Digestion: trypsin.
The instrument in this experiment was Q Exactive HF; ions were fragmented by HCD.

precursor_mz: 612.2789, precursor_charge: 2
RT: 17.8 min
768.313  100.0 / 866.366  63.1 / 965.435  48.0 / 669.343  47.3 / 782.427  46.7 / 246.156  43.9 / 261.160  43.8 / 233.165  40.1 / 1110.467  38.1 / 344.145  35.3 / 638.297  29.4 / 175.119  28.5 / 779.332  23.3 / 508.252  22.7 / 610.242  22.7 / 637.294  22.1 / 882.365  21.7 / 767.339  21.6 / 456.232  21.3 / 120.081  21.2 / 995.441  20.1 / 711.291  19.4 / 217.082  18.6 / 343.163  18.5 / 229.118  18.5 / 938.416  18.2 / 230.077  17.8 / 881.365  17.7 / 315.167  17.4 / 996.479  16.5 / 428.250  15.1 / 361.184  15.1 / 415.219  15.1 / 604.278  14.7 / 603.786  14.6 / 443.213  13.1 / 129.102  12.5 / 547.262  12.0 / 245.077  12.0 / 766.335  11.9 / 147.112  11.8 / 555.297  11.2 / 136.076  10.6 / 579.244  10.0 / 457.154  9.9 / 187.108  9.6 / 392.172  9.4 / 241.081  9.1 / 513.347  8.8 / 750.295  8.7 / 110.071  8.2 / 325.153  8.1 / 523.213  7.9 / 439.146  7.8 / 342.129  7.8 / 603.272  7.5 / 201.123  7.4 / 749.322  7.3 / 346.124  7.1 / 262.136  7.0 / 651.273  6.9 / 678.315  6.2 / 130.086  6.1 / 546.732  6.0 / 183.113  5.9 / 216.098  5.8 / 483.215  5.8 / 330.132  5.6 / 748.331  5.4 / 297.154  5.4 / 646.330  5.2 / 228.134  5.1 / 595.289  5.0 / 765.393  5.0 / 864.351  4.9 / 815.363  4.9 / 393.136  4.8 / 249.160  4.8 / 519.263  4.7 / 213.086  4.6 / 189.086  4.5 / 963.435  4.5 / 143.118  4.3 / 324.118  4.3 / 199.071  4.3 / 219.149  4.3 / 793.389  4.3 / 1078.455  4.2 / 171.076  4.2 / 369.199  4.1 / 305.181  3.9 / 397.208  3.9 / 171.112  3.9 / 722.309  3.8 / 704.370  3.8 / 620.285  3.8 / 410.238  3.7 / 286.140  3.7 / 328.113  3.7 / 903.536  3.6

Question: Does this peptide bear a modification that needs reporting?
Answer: The answer is yes: deamidation on N2 and carbamidomethylation on C11.

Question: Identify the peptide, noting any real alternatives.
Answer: LN[Deamidated]GGLGTSMGC[Carbamidomethyl]R (confident, 99%)

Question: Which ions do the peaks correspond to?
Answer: y7+ 768.31, y11+ 1110.47, y1+ 175.12, y5+ 610.24, y10+ 995.44, y6+ 711.29, b4+ 343.16, b2+ 229.12, y9+ 938.42, int(N[Deamidated]GG) 230.08, a4+ 315.17, y3+ 392.17, y7-H2O+ 750.30, b4-H2O+ 325.15, y4+ 523.21, precursor-H2O++ 603.27, a2+ 201.12, y11-H2O++ 546.73, int(GGL) 228.13, b9-NH3+ 815.36, b3+ 286.14

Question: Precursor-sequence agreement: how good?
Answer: A theoretical m/z of 612.2790 puts the error at -0.2 ppm.

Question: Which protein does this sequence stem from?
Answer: UTP--glucose-1-phosphate uridylyltransferase (F2P81_009764, A0A6A4SYH2), residues 182 to 193; number of other genes with the same peptide: 1.

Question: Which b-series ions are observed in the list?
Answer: b2, b3 and b4.

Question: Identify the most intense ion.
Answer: It is y7+ at m/z 768.313: the last 7 residues (GTSMGCR), charge 1+.